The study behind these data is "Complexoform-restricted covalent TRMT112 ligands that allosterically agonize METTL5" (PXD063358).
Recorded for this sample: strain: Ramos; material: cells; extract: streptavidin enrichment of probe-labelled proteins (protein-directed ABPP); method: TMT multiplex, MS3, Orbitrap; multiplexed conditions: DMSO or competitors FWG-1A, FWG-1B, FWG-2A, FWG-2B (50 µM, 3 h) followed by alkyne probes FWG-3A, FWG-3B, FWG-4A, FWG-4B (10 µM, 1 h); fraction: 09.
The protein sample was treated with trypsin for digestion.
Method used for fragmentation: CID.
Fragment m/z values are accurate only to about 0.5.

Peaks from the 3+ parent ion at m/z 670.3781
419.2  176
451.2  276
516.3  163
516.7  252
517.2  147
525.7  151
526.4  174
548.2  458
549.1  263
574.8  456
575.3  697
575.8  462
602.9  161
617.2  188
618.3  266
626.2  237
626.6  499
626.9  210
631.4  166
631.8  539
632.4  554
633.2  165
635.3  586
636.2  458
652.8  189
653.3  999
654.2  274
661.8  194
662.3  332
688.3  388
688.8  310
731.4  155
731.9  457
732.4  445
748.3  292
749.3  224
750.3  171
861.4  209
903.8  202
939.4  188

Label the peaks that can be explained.
419.2,y3
516.3,y9++ or b7-H2O++
548.2,y4
575.3,b8++
617.2,b3 or y5-H2O
618.3,y5-NH3
631.4,b9++ or y11-H2O++
635.3,y5
688.3,b10++
731.9,b11++
732.4,y13++
748.3,y6
861.4,y7

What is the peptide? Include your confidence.
(+304.21)-LQALFTAVLLSEEDR, 99%

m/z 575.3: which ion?
The ion b8++ accounts for m/z 575.3: the first 8 residues (LQALFTAV), charge 2+.